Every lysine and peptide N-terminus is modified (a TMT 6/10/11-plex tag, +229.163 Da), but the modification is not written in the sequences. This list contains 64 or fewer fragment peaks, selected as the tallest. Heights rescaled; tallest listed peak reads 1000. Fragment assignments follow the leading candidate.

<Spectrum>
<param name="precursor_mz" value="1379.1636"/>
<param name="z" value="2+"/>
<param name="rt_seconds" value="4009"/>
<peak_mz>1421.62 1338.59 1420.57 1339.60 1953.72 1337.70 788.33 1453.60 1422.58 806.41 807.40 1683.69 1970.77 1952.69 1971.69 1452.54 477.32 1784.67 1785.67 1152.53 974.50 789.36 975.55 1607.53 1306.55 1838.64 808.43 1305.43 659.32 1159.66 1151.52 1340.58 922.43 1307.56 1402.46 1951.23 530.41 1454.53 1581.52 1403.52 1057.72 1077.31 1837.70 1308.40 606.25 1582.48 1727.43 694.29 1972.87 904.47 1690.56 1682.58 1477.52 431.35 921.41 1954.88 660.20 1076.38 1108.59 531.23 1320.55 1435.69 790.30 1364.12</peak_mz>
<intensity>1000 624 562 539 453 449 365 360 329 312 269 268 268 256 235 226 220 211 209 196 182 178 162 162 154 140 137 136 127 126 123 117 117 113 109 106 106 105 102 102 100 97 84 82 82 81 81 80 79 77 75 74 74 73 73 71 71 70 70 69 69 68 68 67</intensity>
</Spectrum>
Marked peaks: 477.32: y2 +TK, 606.25: y3 +E, 806.41: y5 +LS, 921.41: y6 +D, 1151.52: y8 +TE, 1337.70: y9 +W, 1452.54: y10 +D, 1581.52: y11 +E, 1682.58: y12 +T, 431.35: b2 +NS, 530.41: b3 +V, 659.32: b4 +E, 788.33: b5 +E, 974.50: b6 +W, 1305.43: b9 +TTE, 1420.57: b10 +D, 904.47: y6-NH3, 1320.55: y9-NH3, 1435.69: y10-NH3, 1159.66: b8-NH3, 1402.46: b10-H2O, 1690.56: b12-NH3, 660.20: b4 isotope, 789.36: b5 isotope, 1582.48: y11 isotope
Candidate sequences: {"NSVEEWTTEDWTEDLSETK": "very strong, 99%"}
Calculated monoisotopic mass: 2756.3070 Da
Precursor error: +2.0 ppm
Matched intensity: 34%
Backbone bonds with an ion: 14 of 18
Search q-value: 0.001
Protein match: Ubiquitin-associated protein 2 (UBAP2, Q5T6F2)
Protein positions: 253-271
Species: Homo sapiens
Measured neutral mass: 2756.313 Da

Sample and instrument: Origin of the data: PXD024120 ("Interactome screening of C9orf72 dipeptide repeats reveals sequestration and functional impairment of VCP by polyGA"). The specimen is from Homo sapiens. The sample: strain: HEK293T; material: cells; extract: streptavidin pull-down of biotinylated proteins; mixed conditions: BioID2 alone, BioID2-polyGP, -polyGA, -polyPA, -polyGR, -polyPR, pools. The proteins underwent trypsin digestion. Measured on Orbitrap Fusion Lumos (CID). Fragment tolerance: 0.5 m/z.